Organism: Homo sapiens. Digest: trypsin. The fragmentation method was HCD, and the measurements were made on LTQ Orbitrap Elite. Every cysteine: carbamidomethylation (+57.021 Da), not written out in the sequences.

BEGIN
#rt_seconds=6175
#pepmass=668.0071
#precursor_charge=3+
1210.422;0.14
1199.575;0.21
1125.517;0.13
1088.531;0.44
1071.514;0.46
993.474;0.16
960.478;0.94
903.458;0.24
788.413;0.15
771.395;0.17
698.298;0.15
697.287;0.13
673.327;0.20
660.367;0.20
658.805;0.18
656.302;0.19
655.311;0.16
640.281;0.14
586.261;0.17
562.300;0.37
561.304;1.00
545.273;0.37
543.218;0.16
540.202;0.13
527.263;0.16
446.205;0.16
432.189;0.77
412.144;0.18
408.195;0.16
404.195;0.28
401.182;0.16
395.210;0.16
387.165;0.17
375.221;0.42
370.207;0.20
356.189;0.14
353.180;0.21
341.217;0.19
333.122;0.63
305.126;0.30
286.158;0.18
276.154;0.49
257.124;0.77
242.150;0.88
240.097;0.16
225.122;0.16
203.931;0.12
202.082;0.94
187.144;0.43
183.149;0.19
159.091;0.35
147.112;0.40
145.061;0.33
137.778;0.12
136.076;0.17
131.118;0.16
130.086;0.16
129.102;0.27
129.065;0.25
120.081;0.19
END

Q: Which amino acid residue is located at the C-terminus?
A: Lysine, written K.

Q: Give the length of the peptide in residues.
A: The peptide is 18 residues long.

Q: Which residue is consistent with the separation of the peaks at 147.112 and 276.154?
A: The residue mass of glutamate (E) is 129.043, which matches the gap of 129.042.

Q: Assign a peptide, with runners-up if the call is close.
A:
  SGGMVLQLQQGDQVWVEK | 99%

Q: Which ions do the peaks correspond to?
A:
ion	m/z
y_4	561.304
b_3	202.082
y_8	960.478
internal LQ	242.150
b_5	432.189
internal QQ	257.124
b_4	333.122
y_2	276.154
y_9-NH3	1071.514
y_9	1088.531
y_3	375.221
y_1	147.112
b_6	545.273
Imm-W	159.091
b_2	145.061
a_4	305.126
a_5	404.195
y_1-H2O	129.102
y_7	903.458
y_10-NH3	1199.575
internal QLQ	370.207
y_5	660.367
b_7	673.327
b_7-NH3	656.302
internal VLQ	341.217
y_6-NH3	771.395
b_6-H2O	527.263
y_1-NH3	130.086
b_7-H2O	655.311